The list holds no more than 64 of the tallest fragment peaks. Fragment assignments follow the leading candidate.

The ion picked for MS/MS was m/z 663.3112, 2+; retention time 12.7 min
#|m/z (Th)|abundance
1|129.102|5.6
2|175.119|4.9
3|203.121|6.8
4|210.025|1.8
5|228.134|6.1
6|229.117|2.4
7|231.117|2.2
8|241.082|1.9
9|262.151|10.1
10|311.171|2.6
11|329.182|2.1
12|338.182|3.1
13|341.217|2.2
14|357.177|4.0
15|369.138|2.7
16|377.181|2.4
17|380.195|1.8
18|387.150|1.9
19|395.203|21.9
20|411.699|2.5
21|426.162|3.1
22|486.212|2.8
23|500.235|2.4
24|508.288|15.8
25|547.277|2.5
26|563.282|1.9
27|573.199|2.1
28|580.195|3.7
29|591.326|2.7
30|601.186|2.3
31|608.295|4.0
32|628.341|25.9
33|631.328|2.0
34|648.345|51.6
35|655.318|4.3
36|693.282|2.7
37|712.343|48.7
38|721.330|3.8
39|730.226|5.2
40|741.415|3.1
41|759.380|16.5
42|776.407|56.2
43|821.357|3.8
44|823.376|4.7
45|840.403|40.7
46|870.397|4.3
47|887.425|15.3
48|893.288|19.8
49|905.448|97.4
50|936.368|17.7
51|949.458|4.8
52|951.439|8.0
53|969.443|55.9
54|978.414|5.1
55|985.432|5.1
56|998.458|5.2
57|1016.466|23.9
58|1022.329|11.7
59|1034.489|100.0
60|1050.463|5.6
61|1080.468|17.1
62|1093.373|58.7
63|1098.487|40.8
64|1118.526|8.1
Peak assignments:
- 175.12: y1 +R
- 338.18: y2 +Y
- 395.20: y3 +G
- 508.29: y4 +I
- 655.32: y5 +M[Oxidation]
- 712.34: y6 +G
- 840.40: y7 +Q
- 969.44: y8 +E
- 1098.49: y9 +E
- 228.13: b3 +AGV
- 357.18: b4 +E
- 591.33: y5-CH4SO
- 648.35: y6-CH4SO
- 776.41: y7-CH4SO
- 823.38: y7-NH3
- 905.45: y8-CH4SO
- 951.44: y8-H2O
- 1034.49: y9-CH4SO
- 1080.47: y9-H2O
- 329.18: a4
- 369.14: internal EEQ-H2O
- 387.15: internal EEQ
Assignment: AGVEEQGM[Oxidation]IGYR
Probability: 0.99
Alternative assignments: n/a
Modified residues: oxidation on M8; Calculated monoisotopic mass: 1324.6082 Da; Precursor error: -0.2 ppm; Intensity explained: 65%; Backbone bonds with an ion: 9 of 11; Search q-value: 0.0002; Protein match: dihydroxy-acid dehydratase (PPAR00522_LOCUS10829, A0A7S0YG48); Protein positions: 104-115; Observed mass: 1324.608 Da; Residues whose order the peaks leave open: A1-V3

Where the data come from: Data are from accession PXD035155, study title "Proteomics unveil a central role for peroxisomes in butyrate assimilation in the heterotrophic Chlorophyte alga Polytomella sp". This sample is of Polytomella sp. SAG 198.80 origin. Sample details: strain: SAG 198.80; material: cells; medium: HBP medium with butyrate (1 gC/L); time: exponential growth phase. Proteolytic enzyme: trypsin. The measurements were made on Q Exactive HF.